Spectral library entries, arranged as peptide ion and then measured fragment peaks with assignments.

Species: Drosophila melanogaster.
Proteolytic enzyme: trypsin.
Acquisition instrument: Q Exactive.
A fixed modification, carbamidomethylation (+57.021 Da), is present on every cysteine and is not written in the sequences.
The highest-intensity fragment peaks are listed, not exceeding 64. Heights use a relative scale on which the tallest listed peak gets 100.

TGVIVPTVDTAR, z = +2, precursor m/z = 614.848
129.10 2
136.08 1
159.08 6 b2
175.12 5 y1
185.16 2 int VI-28
213.12 5
213.16 2 int VI
230.15 1 a3
240.13 2 b3-18
258.15 36 b3
312.19 3
326.21 1
329.22 4
343.23 5 a4
347.20 6 y3
353.22 2 b4-18
357.07 2
357.21 6
371.23 18 b4
401.18 1
439.29 1
442.30 3 a5
443.25 2
470.30 2 b5
541.30 1
544.21 2
662.34 2
742.38 1 y7-17
759.40 100 y7
761.40 2
784.99 1
858.47 22 y8
971.55 17 y9
Confidence: 99%

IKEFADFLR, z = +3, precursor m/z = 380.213
103.05 5
104.28 5
110.07 9
120.08 100 imm F
128.11 6
130.07 7
132.39 6
136.08 28
141.10 11
154.99 5
158.09 11 y1-17
161.89 5
175.12 74 y1
183.38 6
203.10 6
235.11 7
240.13 6
257.20 58
259.16 4
271.18 8 y2-17
288.17 7
288.20 69 y2
329.54 8
433.21 12
435.27 46 y3
446.62 9
514.27 15
516.32 25
520.61 8
535.15 8
550.30 56 y4
553.53 9
615.58 9
664.32 8
768.40 23 y6
1095.41 9
Confidence: 99%

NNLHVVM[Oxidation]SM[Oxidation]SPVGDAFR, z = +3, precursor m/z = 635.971
102.06 7
110.07 8 imm H
120.08 14 imm F
129.10 13
136.08 24
147.11 6
169.13 22
173.09 11
173.13 10
175.09 4
175.12 14 y1
197.13 7
200.10 7
201.09 9
201.12 6
219.11 12
229.09 4 b2
229.12 7
233.13 10
258.14 5
261.12 11
267.12 10
284.12 7
294.18 6
302.14 4
342.20 7
385.18 9
393.22 15 y3
447.22 4 b8-18(2+)
455.26 4
479.24 13 b4
483.24 7
553.77 16
554.28 9
565.27 38 y5
578.30 11 b5
603.28 6
660.32 7
664.34 17 y6
677.37 14 b6
708.34 15
754.37 12
761.39 100 y7
768.46 4
769.35 7
788.37 13
823.37 4
825.41 8
827.45 5
831.41 4
848.43 25 y8
865.41 8
893.43 4 b8-18
910.40 42
948.41 19
955.51 10
975.40 7
978.49 5
1009.47 19
1042.53 12
1061.48 4
1148.52 13
1149.53 3
1462.69 6
Confidence: 99%

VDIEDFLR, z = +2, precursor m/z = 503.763
102.06 5 imm E
103.01 4
110.07 5
120.08 34 imm F
122.80 5
127.90 6
129.10 8
136.08 8
147.11 7
158.09 7 y1-17
167.06 7
169.10 12
175.12 38 y1
187.11 26 a2
199.14 31
201.12 12
215.10 45 b2
215.14 6
257.04 5
299.06 26
304.23 6
401.22 6
435.27 50 y3
532.71 7
550.30 57 y4
621.73 7
661.33 9 y5-18
679.34 100 y5
710.38 9
772.45 8
781.43 38
792.42 91 y6
826.55 6
907.44 58 y7
908.47 70
1039.71 8
Confidence: 99%

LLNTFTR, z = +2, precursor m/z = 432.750
120.08 7 imm F
129.10 7
136.08 3
141.10 1
147.11 2
171.08 1
175.12 10 y1
183.11 2
199.18 70 a2
201.12 28
202.11 2
216.10 2 int NT
221.13 1 int TF-28
226.12 3
227.18 12 b2
228.13 1 int LN
229.12 5
243.13 2
249.12 1 int TF
259.14 4 y2-17
261.16 4
276.17 3 y2
367.70 1
375.17 1
392.20 5
406.21 3 y3-17
423.24 10 y3
503.23 3
507.26 1
521.24 6
524.28 30 y4
529.34 1
595.30 2
604.27 4
620.31 6 y5-18
621.30 14 y5-17
622.30 12
634.32 12
636.31 2
638.33 46 y5
639.32 100
650.30 2
734.39 4 y6-17
735.38 2
751.40 7 y6
752.40 33
762.38 1
885.44 1
Confidence: 99%

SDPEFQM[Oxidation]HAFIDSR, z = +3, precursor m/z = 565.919
110.07 13 imm H
115.05 12
120.08 16 imm F
129.10 18
131.08 7
136.08 11
143.12 41
147.11 11
157.06 31
171.11 17
175.07 17 a2
175.12 8 y1
185.16 5
199.11 23
201.12 8
203.07 16 b2
226.16 11
227.10 22
244.09 7
259.16 9
262.15 100 y2
357.18 5
374.17 6 int PEF
377.18 7 y3
477.23 7
477.90 5
490.26 8 y4
498.57 9 y12(3+)
498.90 18
499.23 45
561.30 16
604.77 7
616.77 7
634.29 11 y10(2+)
637.33 35 y5
657.81 5
660.36 15
699.82 5
705.80 23
708.37 23 y6
715.34 6 y12-64(2+)
747.34 5 y12(2+)
753.33 4
758.33 15
762.35 38
773.46 13
786.32 21 int PEFQM[Oxidation]H
823.37 19
845.43 22 y7
854.41 4
857.36 9
928.46 3 y8-64
943.44 4
1039.50 5
1048.50 10
1169.54 11
1203.59 18 y10-64
1233.54 15
1268.59 32
1333.62 8
1379.61 7 y11-17
1397.63 15
1430.67 54
1494.68 36
Confidence: 99%